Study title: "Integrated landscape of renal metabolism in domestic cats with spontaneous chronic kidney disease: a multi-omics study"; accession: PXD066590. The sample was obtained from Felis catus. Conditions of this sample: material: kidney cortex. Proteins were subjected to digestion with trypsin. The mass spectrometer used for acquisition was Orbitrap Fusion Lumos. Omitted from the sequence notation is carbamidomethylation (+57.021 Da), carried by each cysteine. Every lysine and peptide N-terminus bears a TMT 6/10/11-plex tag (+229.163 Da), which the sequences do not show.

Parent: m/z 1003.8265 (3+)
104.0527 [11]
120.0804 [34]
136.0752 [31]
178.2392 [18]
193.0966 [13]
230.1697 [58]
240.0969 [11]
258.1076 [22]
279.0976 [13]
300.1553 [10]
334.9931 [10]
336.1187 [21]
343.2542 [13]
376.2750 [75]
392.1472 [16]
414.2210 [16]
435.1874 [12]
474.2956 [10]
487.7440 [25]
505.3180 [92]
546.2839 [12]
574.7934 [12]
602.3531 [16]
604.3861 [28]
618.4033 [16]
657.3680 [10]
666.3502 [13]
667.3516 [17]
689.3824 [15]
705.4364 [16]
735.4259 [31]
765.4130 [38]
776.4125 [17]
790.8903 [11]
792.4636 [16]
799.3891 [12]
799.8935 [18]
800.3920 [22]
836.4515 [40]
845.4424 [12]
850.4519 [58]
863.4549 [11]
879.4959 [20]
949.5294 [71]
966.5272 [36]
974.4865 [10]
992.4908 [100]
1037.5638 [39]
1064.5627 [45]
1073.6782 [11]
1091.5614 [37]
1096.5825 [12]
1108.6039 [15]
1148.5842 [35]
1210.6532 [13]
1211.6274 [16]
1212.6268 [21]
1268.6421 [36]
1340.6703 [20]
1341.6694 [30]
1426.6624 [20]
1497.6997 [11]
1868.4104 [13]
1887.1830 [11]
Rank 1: IMQSSSEVGYDAMLGDFVN[Deamidated]MVEK - confident
Modifications: deamidation on N19 | Chemical formula: C125[13C]8H211N27[15N]2O43S3 | Precursor error: -0.3 ppm | Matched intensity: 59% | Bonds covered: 20 of 22 | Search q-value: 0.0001 | Protein match: 60 kDa heat shock protein, mitochondrial (A0ABI7YC12) | Position in protein: 484-506 | Species: Felis catus
Assigned peaks:
M immonium 104.0527
F immonium 120.0804
Y immonium 136.0752
tag ion 230.1697
int. YD 279.0976
int. GYD 336.1187
b1 343.2542
y1 376.2750
int. VGYD 435.1874
b2 474.2956
y2 505.3180
b3 602.3531
y3 604.3861
b4 689.3824
y4 735.4259
b5 776.4125
b6-H2O 845.4424
y5 850.4519
b6 863.4549
y6 949.5294
b7-H2O 974.4865
b7 992.4908
b8 1091.5614
y7 1096.5825
b9 1148.5842
y8 1211.6274
y8 13C 1212.6268
y9 1268.6421
b11 1426.6624
b12 1497.6997